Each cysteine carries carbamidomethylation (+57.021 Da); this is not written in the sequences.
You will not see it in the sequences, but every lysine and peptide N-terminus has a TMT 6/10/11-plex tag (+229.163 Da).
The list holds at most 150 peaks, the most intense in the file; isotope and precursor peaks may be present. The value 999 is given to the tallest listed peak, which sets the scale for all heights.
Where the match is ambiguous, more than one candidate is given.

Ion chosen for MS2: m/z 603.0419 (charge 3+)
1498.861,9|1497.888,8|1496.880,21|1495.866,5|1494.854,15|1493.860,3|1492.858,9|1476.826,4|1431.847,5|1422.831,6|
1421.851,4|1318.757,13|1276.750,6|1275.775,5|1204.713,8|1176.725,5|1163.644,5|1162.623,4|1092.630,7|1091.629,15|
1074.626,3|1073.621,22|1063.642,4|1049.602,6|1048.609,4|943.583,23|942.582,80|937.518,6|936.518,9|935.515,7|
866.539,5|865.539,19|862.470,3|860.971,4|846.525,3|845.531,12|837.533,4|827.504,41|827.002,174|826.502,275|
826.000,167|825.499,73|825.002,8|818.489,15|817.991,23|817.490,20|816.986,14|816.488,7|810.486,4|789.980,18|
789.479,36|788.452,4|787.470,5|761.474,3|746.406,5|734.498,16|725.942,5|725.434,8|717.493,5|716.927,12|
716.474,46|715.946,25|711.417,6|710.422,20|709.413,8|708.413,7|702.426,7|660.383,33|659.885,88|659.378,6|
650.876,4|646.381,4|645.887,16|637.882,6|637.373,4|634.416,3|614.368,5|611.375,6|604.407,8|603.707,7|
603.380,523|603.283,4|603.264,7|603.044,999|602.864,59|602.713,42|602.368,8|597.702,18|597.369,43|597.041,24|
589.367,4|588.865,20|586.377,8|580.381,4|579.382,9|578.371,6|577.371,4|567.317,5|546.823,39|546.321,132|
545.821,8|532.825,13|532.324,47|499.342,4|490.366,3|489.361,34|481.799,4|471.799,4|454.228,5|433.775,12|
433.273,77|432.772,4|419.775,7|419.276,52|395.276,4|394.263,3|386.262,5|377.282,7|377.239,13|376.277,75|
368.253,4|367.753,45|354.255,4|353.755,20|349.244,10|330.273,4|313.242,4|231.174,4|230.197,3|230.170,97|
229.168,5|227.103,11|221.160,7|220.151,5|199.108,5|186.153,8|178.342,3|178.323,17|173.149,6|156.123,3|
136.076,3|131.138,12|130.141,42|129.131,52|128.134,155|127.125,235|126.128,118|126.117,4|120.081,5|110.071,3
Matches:
  FKMPEINIK - near certain, 99%
Formula: C76[13C]12H146N15[15N]3O19S | Error: -0.4 ppm | Explained intensity: 66% | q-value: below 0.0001 | Observed mass: 1806.104 Da | Order not shown by the fragments: none
Peaks accounted for:
- parent+++, 603.044
- parent+++ iso1, 603.380
- reporter, 127.125
- reporter, 128.134
- b5++, 546.321
- reporter, 126.128
- tag ion, 230.170
- b7++, 659.885
- y6+, 942.582
- b3++, 433.273
- y1+, 376.277
- reporter, 129.131
- b2++, 367.753
- parent-NH3+++, 597.369
- reporter, 130.141
- b5++ iso1, 546.823
- y2+, 489.361
- b7++ iso1, 660.383
- y8++, 715.946
- parent-H2O+++, 597.041
- y6+ iso1, 943.583
- y7+, 1073.621
- b3+, 865.539
- parent-NH3+++ iso1, 597.702
- b2+, 734.498
- b5+, 1091.629
- b1+, 377.239
- b7+, 1318.757
- reporter, 131.138
- b3++ iso1, 433.775
- y5+, 845.531
- a1+, 349.244
- b6+, 1204.713
- y3-NH3+, 586.377
- b5+ iso1, 1092.630
- y1+ iso1, 377.282
- b3+ iso1, 866.539
- b8+, 1431.847
- int(PEINI), 567.317
- F immonium, 120.081
- int(PEIN), 454.228
- a6+, 1176.725
- b7-H2O++, 650.876
- b4++, 481.799
- reporter, 126.117
- y6++, 471.799
- b2++ iso1, 368.253
- a5+, 1063.642
- tag ion iso1, 231.174
- y2+ iso1, 490.366
- y7+ iso1, 1074.626

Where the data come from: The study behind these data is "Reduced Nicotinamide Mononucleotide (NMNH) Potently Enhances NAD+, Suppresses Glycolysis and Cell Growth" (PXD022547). The material is from Homo sapiens. Sample conditions: material: cultured cells. For digestion, trypsin was used. Precursors were fragmented using HCD; instrument: Orbitrap Fusion Lumos.